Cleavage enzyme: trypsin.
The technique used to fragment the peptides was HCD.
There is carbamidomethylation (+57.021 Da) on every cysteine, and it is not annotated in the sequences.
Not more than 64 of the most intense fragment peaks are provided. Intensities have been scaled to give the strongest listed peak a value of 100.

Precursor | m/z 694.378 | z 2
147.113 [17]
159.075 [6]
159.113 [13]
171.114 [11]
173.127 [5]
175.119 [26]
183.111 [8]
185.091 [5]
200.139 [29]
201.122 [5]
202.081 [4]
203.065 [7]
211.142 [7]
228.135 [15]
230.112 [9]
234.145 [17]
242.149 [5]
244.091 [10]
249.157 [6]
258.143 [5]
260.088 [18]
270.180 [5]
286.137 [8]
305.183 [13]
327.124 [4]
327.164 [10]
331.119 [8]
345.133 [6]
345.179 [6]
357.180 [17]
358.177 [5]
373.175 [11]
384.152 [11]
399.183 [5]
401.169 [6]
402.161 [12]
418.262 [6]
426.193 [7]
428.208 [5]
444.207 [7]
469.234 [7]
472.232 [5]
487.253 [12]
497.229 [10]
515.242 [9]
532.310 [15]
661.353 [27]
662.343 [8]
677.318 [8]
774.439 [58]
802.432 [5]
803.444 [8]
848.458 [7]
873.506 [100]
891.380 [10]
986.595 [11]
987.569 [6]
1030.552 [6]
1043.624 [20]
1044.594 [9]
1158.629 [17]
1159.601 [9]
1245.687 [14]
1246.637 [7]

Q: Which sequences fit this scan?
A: AASDGIVLENLASK [0.99]

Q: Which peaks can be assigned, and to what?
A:
  147.11 y(1)
  159.08 int. AS
  171.11 int. GI
  200.14 int. NL-CO
  203.07 int. SD
  228.14 int. NL
  230.11 b(3)
  234.15 y(2)
  244.09 int. EN
  260.09 int. SDG
  270.18 int. GIV
  305.18 y(3)
  327.12 b(4)-H2O
  357.18 int. LEN
  373.18 int. SDGI
  384.15 b(5)-H2O
  402.16 b(5)
  418.26 y(4)
  487.25 a(6)
  497.23 b(6)-H2O
  515.24 b(6)
  532.31 y(5)
  661.35 y(6)
  774.44 y(7)
  873.51 y(8)
  986.60 y(9)
  1043.62 y(10)
  1158.63 y(11)
  1245.69 y(12)

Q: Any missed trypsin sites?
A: Missed sites: 0.